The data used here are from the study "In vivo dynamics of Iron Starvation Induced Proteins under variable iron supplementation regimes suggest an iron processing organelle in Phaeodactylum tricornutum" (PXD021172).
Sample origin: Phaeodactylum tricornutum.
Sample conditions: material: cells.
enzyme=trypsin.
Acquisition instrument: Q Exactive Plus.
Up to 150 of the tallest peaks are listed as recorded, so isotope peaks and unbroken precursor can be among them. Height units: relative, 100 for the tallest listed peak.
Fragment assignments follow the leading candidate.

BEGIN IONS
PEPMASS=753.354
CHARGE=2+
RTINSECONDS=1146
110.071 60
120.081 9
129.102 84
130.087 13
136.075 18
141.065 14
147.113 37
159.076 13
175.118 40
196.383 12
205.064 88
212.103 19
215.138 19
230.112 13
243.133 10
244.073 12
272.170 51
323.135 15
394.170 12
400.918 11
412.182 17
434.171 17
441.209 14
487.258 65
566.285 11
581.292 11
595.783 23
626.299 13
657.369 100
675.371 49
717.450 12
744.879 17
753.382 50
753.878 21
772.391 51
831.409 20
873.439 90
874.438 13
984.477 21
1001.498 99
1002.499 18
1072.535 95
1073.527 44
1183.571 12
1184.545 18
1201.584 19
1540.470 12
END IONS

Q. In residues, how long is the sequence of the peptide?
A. 15 residues.

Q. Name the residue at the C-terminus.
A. Arginine (R).

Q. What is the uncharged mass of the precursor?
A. Computed: 1504.693 Da. Method: (m/z − 1.00728) × 2.

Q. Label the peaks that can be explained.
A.
141.065 b2-CH4SO
159.076 int. GT
175.118 y1
205.064 b2
212.103 int. TQ-H2O
230.112 int. TQ
272.170 y2
434.171 b4
441.209 b5-CH4SO
487.258 y5
657.369 y7
772.391 y8
873.439 y9
874.438 y9+i
984.477 y10-NH3
1001.498 y10
1002.499 y10+i
1072.535 y11
1183.571 y12-NH3

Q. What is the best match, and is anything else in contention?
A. M(+15.99)GTQAQTDGIGSAPR
Confidence: 0.99

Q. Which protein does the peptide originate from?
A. Coatomer subunit alpha (PHATRDRAFT_21929, B7G4Z7), residues 373 to 387.

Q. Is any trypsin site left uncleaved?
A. No missed cleavages.

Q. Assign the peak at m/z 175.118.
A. Peak m/z 175.118 -> y1: the last residue (R), charge 1+.